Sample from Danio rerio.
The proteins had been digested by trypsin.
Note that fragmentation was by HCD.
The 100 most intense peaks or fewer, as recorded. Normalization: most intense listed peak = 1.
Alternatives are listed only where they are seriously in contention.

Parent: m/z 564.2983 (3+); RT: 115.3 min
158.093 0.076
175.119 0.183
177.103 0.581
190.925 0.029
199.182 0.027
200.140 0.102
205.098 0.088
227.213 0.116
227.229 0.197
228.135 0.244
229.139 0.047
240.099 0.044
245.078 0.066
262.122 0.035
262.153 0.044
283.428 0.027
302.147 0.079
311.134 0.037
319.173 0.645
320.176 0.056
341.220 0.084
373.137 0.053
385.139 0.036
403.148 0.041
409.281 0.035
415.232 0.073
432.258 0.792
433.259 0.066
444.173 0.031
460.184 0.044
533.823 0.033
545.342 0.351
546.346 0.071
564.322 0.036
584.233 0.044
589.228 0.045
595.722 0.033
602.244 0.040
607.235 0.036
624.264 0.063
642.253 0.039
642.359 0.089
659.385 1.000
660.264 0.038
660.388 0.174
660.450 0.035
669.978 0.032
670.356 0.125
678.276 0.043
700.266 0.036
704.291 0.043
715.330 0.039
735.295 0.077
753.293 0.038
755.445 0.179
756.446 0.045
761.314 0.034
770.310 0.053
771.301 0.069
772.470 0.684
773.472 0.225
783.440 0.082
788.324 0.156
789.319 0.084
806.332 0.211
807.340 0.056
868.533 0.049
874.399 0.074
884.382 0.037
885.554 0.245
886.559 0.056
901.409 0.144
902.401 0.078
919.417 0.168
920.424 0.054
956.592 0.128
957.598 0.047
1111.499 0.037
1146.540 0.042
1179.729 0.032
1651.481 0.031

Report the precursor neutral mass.
Applying (m/z − 1.00728) × 3 yields 1689.873 Da.

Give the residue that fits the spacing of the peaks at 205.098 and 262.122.
Peak-to-peak difference 57.024; matches glycine (G), residue mass 57.021.

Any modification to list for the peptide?
No, none.

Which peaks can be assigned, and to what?
175.12 (y1 +R); 262.15 (y2 +S); 319.17 (y3 +G); 432.26 (y4 +L); 545.34 (y5 +L); 659.39 (y6 +N); 772.47 (y7 +I); 885.55 (y8 +I); 956.59 (y9 +A); 205.10 (b2 +GF); 262.12 (b3 +G); 607.24 (b6 +TDE); 735.30 (b7 +Q); 806.33 (b8 +A); 919.42 (b9 +I); 1146.54 (b11 +IN); 158.09 (y1-17); 302.15 (y3-17); 415.23 (y4-17); 642.36 (y6-17); 755.45 (y7-17); 868.53 (y8-17); 533.82 (y10-18^2); 460.18 (b5-18); 589.23 (b6-18); 788.32 (b8-18); 901.41 (b9-18); 177.10 (a2); 200.14 (int IN-28); 228.14 (int IN); 245.08 (int DE); 341.22 (int IIN); 373.14 (int DEQ); 403.15 (int GTDE); 444.17 (int DEQA); 229.14 (int IN 13C); 320.18 (y3 13C); 433.26 (y4 13C); 546.35 (y5 13C); 660.39 (y6 13C); 756.45 (y7-17 13C); 773.47 (y7 13C); 807.34 (b8 13C); 886.56 (y8 13C); 920.42 (b9 13C); 957.60 (y9 13C)

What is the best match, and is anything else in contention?
GFGTDEQAIINLLGSR
Confidence in the match: 99%

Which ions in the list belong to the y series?
y1, y2, y3, y4, y5, y6, y7, y8 and y9.

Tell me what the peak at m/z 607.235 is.
The ion at m/z 607.235 is b6, corresponding to the first 6 residues (GFGTDE), charge 1+.

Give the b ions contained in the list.
b2, b3, b6, b7, b8, b9 and b11.